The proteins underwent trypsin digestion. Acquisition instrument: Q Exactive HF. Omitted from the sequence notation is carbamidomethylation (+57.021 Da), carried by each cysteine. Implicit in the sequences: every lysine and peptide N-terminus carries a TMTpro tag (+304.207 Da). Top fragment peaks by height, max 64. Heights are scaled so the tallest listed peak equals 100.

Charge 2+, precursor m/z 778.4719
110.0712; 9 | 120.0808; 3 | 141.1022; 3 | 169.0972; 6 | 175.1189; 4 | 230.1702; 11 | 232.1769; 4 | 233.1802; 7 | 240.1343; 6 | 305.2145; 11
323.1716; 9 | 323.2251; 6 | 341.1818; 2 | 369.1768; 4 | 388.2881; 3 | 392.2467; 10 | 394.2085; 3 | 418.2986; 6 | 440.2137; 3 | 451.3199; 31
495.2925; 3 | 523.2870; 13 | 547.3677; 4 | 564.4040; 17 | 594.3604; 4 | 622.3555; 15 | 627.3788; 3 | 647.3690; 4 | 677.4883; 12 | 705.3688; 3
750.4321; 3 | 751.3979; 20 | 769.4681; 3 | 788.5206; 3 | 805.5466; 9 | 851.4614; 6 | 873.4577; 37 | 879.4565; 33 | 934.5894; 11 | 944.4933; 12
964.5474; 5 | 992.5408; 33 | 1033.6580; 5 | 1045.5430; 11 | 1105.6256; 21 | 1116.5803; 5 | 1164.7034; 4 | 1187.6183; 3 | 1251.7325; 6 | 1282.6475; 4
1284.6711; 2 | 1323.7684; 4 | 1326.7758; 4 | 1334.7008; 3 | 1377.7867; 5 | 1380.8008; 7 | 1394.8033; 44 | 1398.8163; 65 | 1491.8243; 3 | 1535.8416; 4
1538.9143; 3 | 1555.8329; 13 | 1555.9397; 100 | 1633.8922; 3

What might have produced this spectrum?
SMVEQLIK
Confidence in the match: 99%
Other contenders: none close

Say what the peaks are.
305.2145: intact tag
392.2467: b1
451.3199: y1
495.2925: a2
523.2870: b2
564.4040: y2
594.3604: a3
622.3555: b3
677.4883: y3
751.3979: b4
769.4681: precursor-H2O 2+
788.5206: y4-NH3
805.5466: y4
851.4614: a5
879.4565: b5
934.5894: y5
964.5474: a6
992.5408: b6
1033.6580: y6
1105.6256: b7
1164.7034: y7
1555.9397: precursor

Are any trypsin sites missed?
No.

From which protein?
Ecm29 proteasome adaptor and scaffold (Ecpas, A0A8I6A123), residues 770 to 777; it is shared, with other genes numbering 1.

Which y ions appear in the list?
y1, y2, y3, y4, y5, y6 and y7.